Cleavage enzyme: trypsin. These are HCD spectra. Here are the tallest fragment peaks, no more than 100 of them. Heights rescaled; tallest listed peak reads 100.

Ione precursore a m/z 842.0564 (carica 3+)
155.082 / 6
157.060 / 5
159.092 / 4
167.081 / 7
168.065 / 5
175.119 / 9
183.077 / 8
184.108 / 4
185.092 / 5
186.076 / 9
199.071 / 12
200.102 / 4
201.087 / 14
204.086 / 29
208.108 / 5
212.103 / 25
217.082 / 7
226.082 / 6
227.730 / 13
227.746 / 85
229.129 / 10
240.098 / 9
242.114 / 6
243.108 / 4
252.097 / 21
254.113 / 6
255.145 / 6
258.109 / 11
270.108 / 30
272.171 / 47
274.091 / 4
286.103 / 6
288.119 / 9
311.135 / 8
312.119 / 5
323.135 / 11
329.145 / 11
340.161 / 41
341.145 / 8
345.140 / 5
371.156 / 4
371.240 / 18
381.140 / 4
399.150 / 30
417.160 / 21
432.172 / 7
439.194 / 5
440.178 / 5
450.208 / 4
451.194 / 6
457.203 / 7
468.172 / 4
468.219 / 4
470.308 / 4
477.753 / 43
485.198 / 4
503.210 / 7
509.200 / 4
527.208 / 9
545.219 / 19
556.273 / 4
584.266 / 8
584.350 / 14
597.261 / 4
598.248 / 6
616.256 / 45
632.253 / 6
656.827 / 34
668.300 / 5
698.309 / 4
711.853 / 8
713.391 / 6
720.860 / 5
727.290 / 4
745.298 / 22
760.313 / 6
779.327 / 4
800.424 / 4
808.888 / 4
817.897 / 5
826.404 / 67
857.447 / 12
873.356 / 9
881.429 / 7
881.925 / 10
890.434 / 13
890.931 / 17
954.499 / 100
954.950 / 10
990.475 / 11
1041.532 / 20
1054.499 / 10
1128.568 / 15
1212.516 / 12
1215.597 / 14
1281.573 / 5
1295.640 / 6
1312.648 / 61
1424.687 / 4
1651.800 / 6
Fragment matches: PG internal at 155.082; PS-18 internal at 167.081; y1 at 175.119; b2-18 at 183.077; PN-28 internal at 184.108; PS internal at 185.092; SE-18 internal at 199.071; QA internal at 200.102; b2 at 201.087; PN internal at 212.103; SE internal at 217.082; EQ-18 internal at 240.098; SPG internal at 242.114; NQ internal at 243.108; y2-17 at 255.145; EQ internal at 258.109; b3-18 at 270.108; y2 at 272.171; b3 at 288.119; EQA-18 internal at 311.135; EQA internal at 329.145; QPN internal at 340.161; SEQ internal at 345.140; PGSE internal at 371.156; y3 at 371.240; b4-18 at 399.150; b4 at 417.160; SSEQ internal at 432.172; QAEQ internal at 457.203; QPNQ internal at 468.219; y4 at 470.308; y9^2+ at 477.753; PGSEN internal at 485.198; b5-18 at 527.208; b5 at 545.219; y11-17^2+ at 556.273; PGSENV internal at 584.266; y5 at 584.350; b6-18 at 598.248; b6 at 616.256; y13^2+ at 656.827; y14-18^2+ at 711.853; y6 at 713.391; y14^2+ at 720.860; b7-18 at 727.290; b7 at 745.298; y7 at 800.424; y16-17^2+ at 817.897; y16^2+ at 826.404; y8 at 857.447; b8 at 873.356; y17-18^2+ at 881.429; y17-17^2+ at 881.925; y17^2+ at 890.434; y17^2+ M+1 at 890.931; y9 at 954.499; y18^2+ at 954.950; y19^2+ at 990.475; y10 at 1041.532; y20^2+ at 1054.499; y11 at 1128.568; b11 at 1212.516; y12 at 1215.597; y13 at 1312.648; y16 at 1651.800
Candidate: [+42.0106]-ASSEQAEQPNQPSSSPGSENVVPR
Estimated confidence: 99%
Chemical formula: C102H162N32O43; Calculated mass: 2523.1474 Da; Error: +0.0 ppm; Explained intensity: 76%; Bonds covered: 21 of 23; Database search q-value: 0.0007; Measured neutral mass: 2523.147 Da; Stretches of unproven order: A1-S2, P9-N10